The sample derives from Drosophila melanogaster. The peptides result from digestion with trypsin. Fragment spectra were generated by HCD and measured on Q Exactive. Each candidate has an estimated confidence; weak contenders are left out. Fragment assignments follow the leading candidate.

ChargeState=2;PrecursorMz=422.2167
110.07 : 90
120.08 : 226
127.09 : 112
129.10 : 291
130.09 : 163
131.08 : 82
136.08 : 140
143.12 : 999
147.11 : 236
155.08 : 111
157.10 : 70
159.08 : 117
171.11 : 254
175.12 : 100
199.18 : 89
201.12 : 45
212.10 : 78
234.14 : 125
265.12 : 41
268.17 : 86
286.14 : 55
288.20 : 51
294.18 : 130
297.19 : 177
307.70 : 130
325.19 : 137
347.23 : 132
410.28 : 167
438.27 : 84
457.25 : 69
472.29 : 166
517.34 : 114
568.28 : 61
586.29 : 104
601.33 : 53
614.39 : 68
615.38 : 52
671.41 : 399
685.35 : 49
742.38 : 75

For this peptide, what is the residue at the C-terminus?
Lysine, written K.

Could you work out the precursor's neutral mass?
842.419 Da, from (m/z − 1.00728) × 2.

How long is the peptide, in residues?
7 residues in total.

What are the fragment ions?
120.08 -> imm. F, 129.10 -> y1-H2O, 130.09 -> y1-NH3, 131.08 -> a2, 136.08 -> imm. Y, 147.11 -> y1, 159.08 -> b2, 286.14 -> GVE internal, 294.18 -> y2, 457.25 -> y3, 568.28 -> y4-H2O, 586.29 -> y4, 685.35 -> y5, 742.38 -> y6

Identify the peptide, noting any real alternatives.
- TGVEYFK, confident, 99%

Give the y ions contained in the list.
y1, y2, y3, y4, y5 and y6.

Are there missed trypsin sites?
None were missed.

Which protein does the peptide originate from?
Acireductone dioxygenase (Adi1, Q6AWN0), residues 35 to 41; the same sequence is also encoded elsewhere (other genes: 1).